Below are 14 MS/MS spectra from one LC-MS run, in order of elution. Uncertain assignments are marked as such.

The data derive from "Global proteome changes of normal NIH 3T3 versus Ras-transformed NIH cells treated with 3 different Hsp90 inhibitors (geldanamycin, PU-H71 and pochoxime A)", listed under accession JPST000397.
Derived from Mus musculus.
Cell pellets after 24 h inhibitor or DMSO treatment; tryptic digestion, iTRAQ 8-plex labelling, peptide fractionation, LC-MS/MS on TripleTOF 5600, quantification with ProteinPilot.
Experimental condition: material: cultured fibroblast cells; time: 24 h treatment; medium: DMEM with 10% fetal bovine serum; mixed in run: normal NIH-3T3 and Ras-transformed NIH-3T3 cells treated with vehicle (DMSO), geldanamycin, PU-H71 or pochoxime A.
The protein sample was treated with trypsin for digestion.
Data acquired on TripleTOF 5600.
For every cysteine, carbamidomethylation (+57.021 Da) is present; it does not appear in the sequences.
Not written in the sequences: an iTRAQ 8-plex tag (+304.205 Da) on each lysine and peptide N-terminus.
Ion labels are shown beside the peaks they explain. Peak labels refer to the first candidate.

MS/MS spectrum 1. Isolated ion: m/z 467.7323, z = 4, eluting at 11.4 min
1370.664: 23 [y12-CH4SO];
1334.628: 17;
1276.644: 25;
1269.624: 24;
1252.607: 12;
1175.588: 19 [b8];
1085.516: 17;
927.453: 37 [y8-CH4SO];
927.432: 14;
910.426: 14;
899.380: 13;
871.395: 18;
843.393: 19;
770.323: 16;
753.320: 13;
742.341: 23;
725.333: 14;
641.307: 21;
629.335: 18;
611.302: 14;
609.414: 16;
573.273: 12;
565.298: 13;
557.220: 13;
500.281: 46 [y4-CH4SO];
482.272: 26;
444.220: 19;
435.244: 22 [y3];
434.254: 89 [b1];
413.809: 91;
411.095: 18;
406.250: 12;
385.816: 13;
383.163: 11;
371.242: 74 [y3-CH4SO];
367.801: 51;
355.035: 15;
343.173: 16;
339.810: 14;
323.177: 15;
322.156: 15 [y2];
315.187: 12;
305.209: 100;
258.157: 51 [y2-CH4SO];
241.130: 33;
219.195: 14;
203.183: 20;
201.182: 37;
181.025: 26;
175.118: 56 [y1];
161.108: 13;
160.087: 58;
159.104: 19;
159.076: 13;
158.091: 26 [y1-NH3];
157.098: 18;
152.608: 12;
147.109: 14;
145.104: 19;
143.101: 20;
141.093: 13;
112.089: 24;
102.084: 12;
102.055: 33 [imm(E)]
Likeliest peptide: ETGERPSNEEIM(+15.99)R
Posterior probability: 90%
Explained intensity: 30% | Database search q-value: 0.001 | From protein: Mitochondrial proton/calcium exchanger protein (Letm1, Q9Z2I0) | Residues: 294-306

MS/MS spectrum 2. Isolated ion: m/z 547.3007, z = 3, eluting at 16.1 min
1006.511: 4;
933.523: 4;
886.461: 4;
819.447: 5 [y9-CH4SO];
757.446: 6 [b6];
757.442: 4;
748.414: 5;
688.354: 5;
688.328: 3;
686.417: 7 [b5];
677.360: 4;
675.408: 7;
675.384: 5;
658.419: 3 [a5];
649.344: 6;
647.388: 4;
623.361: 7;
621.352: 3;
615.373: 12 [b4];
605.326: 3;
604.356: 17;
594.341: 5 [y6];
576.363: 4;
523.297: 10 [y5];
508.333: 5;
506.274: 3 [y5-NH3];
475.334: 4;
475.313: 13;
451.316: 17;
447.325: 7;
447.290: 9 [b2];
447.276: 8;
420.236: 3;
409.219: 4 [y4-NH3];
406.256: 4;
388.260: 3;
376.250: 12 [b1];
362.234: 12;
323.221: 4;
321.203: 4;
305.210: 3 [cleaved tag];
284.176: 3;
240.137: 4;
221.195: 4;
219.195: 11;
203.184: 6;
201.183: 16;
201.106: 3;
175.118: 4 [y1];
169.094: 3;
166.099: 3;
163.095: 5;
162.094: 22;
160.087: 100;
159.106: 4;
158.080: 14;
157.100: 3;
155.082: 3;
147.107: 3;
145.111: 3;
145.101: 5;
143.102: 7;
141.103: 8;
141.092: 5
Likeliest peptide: AAPAAAAAM(+15.99)APPGPR
Posterior probability: 90%
Explained intensity: 17% | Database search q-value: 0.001 | From protein: Dihydrolipoyllysine-residue acetyltransferase component of pyruvate dehydrogenase complex, mitochondrial (Dlat, Q8BMF4) | Residues: 392-406

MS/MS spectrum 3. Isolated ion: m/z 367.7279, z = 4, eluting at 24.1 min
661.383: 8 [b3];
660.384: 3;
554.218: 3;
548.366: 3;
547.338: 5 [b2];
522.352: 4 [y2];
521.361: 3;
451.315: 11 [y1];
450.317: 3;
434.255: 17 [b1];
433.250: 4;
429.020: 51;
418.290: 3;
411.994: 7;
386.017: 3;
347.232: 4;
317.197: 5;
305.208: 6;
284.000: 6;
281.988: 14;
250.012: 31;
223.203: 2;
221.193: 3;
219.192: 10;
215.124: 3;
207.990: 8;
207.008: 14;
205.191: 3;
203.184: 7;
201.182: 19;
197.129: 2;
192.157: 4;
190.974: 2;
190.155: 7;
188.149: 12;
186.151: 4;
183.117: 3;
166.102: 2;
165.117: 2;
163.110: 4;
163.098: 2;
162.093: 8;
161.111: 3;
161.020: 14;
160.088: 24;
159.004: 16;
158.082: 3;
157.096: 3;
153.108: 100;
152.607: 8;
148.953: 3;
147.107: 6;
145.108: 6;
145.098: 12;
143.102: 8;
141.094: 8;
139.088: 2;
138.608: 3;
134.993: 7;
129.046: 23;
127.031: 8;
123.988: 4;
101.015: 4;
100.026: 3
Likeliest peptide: ELNITAAK
Posterior probability: 90%
Explained intensity: 8% | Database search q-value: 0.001 | From protein: Small ribosomal subunit protein eS7 (Rps7, P62082) | Residues: 42-49

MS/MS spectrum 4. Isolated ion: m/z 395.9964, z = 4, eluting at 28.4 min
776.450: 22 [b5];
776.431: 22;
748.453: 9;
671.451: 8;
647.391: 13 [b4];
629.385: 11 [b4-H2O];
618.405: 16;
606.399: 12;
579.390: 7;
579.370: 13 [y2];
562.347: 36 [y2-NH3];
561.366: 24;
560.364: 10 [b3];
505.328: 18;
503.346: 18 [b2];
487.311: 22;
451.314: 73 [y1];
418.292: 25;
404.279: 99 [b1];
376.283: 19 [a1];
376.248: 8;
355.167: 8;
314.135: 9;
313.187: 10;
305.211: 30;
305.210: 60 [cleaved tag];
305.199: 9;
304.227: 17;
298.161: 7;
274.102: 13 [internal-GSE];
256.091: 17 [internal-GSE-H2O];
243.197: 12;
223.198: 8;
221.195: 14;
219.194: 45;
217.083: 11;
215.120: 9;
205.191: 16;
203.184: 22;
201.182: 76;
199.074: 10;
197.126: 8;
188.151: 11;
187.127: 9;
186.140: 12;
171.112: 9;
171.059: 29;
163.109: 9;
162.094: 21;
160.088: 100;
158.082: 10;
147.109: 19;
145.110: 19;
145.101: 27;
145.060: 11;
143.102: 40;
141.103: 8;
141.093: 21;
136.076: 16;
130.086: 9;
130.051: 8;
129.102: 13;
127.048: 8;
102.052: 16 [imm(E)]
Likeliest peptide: VVGSELIQK
Posterior probability: 99%
Explained intensity: 32% | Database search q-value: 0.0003 | From protein: 26S proteasome regulatory subunit 4 (Psmc1, P62192) | Residues: 250-258

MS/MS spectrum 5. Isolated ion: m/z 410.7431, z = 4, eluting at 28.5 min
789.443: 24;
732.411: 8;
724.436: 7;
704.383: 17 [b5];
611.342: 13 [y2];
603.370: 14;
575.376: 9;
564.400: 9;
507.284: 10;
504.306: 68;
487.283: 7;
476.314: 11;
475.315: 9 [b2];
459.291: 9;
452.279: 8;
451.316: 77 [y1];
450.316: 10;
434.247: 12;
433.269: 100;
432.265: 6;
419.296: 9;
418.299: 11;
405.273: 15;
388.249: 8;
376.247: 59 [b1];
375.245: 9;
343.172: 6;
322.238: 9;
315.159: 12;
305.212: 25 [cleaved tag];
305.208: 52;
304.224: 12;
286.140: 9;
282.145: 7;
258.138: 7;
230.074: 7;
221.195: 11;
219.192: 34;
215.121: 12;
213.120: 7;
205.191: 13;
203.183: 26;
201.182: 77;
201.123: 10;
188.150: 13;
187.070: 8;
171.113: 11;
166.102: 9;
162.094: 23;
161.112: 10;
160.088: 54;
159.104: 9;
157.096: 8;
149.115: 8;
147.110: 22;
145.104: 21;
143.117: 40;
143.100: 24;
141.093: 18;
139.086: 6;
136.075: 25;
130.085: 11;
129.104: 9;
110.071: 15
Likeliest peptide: AVGDGIVLCK
Posterior probability: 90%
Explained intensity: 16% | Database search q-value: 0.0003

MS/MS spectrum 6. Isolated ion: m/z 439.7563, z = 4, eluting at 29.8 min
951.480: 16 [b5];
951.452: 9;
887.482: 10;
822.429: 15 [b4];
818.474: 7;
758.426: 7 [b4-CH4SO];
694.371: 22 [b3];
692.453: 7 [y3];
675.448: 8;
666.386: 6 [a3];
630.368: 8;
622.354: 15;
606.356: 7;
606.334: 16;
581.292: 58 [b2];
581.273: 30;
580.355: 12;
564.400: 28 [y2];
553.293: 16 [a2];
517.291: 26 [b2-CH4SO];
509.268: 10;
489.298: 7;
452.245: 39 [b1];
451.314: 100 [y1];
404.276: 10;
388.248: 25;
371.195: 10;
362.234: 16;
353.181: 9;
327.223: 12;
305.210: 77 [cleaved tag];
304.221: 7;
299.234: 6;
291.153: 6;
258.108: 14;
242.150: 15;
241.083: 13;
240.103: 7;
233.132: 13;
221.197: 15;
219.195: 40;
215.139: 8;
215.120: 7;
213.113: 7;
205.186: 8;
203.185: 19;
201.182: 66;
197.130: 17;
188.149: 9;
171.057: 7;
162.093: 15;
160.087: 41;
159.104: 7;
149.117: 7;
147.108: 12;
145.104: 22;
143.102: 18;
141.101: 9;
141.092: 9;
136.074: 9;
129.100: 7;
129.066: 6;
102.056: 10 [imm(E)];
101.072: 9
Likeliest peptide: M(+15.99)ELQEIQLK
Posterior probability: 65%
Other candidates: M(+15.99)EIQEIQLK, 35%
The I/L forms fit the peaks equally well.

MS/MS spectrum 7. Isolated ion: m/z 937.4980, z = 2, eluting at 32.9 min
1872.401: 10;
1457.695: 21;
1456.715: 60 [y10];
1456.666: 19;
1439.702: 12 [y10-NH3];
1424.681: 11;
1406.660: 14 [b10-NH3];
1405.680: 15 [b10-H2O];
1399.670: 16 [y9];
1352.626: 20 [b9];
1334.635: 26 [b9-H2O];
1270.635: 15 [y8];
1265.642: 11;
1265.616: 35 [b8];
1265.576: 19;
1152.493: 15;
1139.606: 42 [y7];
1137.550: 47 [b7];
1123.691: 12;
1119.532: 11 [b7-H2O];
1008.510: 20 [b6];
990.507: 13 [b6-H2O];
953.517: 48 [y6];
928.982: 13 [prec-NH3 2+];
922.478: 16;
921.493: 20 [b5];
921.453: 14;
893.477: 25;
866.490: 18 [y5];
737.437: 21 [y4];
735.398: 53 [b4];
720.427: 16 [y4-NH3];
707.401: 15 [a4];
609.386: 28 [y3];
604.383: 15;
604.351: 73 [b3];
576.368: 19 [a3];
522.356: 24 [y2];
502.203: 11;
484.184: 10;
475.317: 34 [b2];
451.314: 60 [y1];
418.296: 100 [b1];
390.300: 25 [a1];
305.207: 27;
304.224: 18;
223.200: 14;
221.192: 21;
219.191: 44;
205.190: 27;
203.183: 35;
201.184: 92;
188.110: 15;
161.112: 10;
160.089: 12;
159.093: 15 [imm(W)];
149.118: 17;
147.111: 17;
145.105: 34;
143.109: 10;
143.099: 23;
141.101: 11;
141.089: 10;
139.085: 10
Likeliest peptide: LGEMWSEQSAK
Posterior probability: 99%
Explained intensity: 59% | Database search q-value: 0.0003 | From protein: High mobility group protein B2 (Hmgb2, P30681) | Residues: 129-139

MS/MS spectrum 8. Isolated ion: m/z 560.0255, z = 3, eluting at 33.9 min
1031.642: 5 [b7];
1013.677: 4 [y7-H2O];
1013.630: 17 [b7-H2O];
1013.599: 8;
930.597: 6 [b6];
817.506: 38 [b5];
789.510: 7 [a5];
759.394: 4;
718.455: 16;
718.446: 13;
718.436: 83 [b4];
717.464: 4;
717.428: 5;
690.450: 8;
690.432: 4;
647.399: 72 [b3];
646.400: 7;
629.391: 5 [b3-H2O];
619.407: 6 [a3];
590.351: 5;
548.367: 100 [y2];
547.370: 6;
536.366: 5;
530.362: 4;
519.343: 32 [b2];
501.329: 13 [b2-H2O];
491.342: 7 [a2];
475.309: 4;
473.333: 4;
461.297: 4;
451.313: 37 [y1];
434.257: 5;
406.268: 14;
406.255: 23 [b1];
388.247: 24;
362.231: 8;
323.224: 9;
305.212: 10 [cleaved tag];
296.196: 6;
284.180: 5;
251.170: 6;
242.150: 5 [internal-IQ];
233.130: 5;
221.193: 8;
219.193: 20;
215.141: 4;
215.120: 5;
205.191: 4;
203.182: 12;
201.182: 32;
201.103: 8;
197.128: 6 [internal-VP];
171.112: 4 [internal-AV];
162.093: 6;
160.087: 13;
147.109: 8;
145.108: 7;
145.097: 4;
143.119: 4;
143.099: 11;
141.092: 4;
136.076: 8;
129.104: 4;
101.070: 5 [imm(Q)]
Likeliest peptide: TIQAVLTVPK
Posterior probability: 99%
Explained intensity: 58% | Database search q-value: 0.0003 | From protein: Pigment epithelium-derived factor (Serpinf1, P97298) | Residues: 306-315

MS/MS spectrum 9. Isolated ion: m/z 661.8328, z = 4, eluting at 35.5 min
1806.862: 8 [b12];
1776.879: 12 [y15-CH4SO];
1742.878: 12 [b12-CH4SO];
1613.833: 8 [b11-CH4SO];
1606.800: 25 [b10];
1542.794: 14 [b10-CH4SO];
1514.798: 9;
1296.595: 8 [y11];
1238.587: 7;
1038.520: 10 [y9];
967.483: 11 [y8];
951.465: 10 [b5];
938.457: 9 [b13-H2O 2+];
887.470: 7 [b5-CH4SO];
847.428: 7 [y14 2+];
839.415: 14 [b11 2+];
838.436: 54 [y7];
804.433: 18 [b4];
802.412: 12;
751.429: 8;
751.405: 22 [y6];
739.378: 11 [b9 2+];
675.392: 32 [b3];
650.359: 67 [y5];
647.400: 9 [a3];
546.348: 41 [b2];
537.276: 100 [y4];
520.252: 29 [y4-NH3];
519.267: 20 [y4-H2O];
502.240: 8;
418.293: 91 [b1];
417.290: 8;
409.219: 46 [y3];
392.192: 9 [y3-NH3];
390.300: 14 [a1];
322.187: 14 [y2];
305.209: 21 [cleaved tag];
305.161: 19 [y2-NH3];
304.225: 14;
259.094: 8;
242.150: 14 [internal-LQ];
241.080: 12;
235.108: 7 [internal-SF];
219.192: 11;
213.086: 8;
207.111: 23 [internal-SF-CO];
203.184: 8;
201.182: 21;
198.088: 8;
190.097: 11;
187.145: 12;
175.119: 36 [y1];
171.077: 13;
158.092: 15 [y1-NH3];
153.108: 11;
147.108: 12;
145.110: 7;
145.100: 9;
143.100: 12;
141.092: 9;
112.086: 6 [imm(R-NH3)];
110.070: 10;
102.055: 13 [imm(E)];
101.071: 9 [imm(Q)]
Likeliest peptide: LQEEM(+15.99)LQREEAESTLQSFR
Posterior probability: 99%
Explained intensity: 78% | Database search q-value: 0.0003 | From protein: Vimentin (Vim, P20152) | Residues: 189-207

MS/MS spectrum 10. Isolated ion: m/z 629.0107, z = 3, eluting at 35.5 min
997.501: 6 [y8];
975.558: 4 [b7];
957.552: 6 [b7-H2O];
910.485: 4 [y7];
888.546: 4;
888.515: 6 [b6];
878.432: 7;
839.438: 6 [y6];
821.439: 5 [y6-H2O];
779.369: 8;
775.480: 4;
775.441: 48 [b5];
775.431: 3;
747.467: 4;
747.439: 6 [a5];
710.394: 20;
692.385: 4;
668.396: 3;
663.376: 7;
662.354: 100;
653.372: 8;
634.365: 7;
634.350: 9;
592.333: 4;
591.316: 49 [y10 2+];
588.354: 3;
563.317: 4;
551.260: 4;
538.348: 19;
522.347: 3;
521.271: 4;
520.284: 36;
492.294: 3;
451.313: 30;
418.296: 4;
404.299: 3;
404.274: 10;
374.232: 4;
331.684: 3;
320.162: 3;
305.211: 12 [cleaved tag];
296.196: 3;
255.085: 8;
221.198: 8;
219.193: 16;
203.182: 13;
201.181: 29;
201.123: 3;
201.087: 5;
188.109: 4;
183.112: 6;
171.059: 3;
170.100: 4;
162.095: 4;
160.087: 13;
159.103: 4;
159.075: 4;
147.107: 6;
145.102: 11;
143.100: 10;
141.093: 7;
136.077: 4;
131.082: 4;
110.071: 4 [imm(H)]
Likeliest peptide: DARGALSALREEHR
Posterior probability: 60%

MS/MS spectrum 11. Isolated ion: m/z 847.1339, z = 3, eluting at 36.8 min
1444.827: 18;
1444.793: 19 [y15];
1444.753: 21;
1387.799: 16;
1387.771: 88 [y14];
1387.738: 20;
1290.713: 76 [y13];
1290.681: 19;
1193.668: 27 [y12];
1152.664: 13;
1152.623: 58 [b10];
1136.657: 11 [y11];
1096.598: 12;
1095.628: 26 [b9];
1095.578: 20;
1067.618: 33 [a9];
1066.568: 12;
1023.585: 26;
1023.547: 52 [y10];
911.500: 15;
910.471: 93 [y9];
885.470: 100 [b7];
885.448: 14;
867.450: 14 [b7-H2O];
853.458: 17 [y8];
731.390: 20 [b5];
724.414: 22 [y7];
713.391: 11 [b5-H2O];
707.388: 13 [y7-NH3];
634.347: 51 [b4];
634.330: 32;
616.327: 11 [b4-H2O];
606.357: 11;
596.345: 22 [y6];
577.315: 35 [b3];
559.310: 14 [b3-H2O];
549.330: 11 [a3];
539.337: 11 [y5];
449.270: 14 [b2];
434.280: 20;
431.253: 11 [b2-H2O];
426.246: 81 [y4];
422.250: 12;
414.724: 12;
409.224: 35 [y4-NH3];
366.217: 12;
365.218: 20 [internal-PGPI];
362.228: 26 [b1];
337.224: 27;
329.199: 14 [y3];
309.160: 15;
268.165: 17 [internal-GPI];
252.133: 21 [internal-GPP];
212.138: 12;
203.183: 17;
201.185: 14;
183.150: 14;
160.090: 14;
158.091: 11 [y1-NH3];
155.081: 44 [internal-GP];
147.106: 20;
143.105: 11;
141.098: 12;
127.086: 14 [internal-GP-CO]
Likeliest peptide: GSQGPPGPIGPPGLIGEQGIPGPR
Posterior probability: 99%
Explained intensity: 71% | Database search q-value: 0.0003 | From protein: Collagen alpha-3(VI) chain (Col6a3, E9PWQ3) | Residues: 2225-2248

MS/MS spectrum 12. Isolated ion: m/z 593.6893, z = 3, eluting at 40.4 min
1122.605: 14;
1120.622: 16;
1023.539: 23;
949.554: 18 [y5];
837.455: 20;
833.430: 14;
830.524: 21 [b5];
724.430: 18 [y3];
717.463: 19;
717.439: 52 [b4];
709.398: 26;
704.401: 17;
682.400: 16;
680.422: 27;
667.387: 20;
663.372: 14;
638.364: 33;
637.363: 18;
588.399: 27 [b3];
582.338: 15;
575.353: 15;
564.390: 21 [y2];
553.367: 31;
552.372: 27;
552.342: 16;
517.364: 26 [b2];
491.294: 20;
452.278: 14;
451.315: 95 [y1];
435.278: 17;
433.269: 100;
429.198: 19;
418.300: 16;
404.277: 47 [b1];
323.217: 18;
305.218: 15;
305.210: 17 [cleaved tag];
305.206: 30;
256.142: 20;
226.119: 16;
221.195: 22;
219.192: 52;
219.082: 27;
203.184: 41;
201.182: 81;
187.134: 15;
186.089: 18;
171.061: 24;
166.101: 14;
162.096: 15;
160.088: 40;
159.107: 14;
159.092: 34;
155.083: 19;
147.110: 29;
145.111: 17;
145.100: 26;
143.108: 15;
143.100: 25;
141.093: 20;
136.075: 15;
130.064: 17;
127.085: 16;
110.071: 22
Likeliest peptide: VLAELPQCLK
Posterior probability: 99%
Explained intensity: 21% | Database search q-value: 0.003

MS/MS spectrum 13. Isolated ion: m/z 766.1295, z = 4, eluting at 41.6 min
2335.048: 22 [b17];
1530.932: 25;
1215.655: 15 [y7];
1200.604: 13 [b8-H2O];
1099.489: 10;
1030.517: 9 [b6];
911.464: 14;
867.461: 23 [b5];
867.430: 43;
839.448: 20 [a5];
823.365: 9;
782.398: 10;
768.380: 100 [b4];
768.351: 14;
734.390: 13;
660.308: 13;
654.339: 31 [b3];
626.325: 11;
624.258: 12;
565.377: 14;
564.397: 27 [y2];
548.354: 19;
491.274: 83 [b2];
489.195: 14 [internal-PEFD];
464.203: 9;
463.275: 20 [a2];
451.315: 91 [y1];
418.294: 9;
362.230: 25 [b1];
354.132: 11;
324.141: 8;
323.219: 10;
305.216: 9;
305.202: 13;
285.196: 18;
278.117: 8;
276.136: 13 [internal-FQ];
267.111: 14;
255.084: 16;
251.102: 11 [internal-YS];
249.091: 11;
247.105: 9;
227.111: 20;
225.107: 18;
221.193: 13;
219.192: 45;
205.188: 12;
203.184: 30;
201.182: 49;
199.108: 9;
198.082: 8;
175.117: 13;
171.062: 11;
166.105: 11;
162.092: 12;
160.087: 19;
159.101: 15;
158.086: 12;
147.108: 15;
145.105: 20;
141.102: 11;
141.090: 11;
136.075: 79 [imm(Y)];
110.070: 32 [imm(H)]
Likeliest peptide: GEYNVYSTFQSHEPEFDYLK
Posterior probability: 99%
Explained intensity: 47% | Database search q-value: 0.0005

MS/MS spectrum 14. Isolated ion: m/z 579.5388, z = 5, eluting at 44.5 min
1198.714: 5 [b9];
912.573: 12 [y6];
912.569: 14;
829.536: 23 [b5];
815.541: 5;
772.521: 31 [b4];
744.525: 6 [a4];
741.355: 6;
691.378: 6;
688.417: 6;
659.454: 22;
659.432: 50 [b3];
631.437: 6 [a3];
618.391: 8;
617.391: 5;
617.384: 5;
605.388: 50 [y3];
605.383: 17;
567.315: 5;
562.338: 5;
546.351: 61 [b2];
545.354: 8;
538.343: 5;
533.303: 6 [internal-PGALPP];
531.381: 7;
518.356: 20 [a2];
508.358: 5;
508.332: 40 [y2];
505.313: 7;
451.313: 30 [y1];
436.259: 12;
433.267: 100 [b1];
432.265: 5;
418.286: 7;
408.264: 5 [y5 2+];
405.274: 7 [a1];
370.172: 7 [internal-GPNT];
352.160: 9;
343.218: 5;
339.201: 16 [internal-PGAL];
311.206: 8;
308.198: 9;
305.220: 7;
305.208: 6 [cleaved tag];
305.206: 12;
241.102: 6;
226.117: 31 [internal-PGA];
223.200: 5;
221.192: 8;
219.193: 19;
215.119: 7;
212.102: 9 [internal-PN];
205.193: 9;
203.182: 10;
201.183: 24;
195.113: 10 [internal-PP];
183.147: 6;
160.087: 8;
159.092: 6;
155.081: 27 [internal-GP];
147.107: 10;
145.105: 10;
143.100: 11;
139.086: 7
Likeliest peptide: QILLGPNTGLSGGMPGALPPLPGK
Posterior probability: 90%
Explained intensity: 61% | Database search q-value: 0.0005 | From protein: Mitochondrial import receptor subunit TOM22 homolog (Tomm22, Q9CPQ3) | Residues: 118-141